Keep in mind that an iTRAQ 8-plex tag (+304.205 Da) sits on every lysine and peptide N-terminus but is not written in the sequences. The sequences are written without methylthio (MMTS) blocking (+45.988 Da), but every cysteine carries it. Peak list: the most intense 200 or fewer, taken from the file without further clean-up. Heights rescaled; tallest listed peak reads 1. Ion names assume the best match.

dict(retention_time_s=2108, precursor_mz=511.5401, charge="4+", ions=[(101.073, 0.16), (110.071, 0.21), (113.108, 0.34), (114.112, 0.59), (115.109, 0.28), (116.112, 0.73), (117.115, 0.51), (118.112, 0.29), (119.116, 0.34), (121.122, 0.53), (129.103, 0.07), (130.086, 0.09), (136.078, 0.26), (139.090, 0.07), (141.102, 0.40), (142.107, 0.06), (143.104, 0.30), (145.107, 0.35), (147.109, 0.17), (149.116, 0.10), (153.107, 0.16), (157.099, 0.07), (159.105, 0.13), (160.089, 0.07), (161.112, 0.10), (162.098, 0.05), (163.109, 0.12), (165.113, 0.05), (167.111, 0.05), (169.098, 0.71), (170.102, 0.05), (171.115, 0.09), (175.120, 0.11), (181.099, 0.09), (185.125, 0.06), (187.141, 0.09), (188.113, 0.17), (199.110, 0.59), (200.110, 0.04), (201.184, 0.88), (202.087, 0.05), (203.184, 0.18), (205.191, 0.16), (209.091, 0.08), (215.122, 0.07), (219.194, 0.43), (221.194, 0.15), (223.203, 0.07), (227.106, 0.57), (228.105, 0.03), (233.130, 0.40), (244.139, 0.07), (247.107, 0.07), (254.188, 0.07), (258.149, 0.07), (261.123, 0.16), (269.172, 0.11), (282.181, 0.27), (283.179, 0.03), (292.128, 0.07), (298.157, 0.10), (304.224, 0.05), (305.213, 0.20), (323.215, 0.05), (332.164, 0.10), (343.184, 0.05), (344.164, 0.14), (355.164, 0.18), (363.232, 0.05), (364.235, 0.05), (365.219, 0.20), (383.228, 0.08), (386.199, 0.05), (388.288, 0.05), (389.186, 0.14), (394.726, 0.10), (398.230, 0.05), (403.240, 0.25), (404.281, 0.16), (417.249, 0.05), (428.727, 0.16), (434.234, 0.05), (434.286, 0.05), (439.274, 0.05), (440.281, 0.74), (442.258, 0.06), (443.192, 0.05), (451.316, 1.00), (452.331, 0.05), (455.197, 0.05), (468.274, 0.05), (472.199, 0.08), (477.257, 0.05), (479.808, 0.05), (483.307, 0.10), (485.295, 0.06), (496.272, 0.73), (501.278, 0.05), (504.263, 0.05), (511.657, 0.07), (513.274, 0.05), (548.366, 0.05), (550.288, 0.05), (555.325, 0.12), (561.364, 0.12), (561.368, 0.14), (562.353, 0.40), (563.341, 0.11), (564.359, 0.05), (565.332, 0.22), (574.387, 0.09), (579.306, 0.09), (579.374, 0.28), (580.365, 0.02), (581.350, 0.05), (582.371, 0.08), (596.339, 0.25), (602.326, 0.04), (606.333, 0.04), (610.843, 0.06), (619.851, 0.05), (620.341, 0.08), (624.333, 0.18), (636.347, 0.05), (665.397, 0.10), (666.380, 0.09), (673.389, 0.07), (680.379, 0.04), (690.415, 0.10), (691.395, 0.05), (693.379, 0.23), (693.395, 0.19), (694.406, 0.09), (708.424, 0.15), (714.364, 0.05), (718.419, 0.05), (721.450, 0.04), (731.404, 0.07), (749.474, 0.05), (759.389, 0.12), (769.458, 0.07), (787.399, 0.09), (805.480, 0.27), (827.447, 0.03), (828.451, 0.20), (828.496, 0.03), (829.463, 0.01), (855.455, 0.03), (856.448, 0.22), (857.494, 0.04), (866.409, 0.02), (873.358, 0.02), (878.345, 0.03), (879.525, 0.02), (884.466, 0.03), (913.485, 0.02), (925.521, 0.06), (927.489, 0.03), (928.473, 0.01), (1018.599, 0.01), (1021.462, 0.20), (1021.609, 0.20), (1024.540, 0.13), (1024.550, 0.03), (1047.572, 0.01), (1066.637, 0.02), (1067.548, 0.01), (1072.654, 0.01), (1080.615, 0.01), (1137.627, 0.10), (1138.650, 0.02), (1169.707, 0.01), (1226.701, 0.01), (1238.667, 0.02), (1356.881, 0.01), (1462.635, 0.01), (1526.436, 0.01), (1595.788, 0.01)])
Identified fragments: Imm-Q at 101.07, reporter ion at 113.11, reporter ion at 114.11, reporter ion at 115.11, reporter ion at 116.11, reporter ion at 117.12, reporter ion at 118.11, reporter ion at 119.12, reporter ion at 121.12, Imm-Y at 136.08, int. PAL at 282.18, tag ion at 305.21, int. PEQ at 355.16, int. PALT at 383.23, y4-NH3++ at 394.73, y4++ at 403.24, y1-NH3 at 434.29, y1 at 451.32, int. YQY at 455.20, y2-H2O at 561.37, y2-NH3 at 562.35, b2 at 565.33, y2 at 579.37, a3 at 665.40, y3-H2O at 690.42, y3-NH3 at 691.40, b3 at 693.40, y3 at 708.42, y10-NH3++ at 731.40, y4 at 805.48, b4 at 856.45, b6 at 1024.54, b7 at 1137.63, y8-H2O at 1169.71, b8 at 1238.67
ID: PYQYPALTPEQK
P(correct): 99%
Calculated mass: 2042.1298 Da
Matched intensity: 35%
Cleavages seen: 9 of 11
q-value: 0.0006
Protein: Fructose-bisphosphate aldolase A (ALDOA, P04075)
Position in protein: 2-13
Taxon: Homo sapiens

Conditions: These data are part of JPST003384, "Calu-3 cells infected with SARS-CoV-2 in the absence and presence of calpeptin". Organism of origin: Homo sapiens. Experimental condition: strain: Calu-3; material: cells. The digesting enzyme was trypsin. The data come from TripleTOF 5600.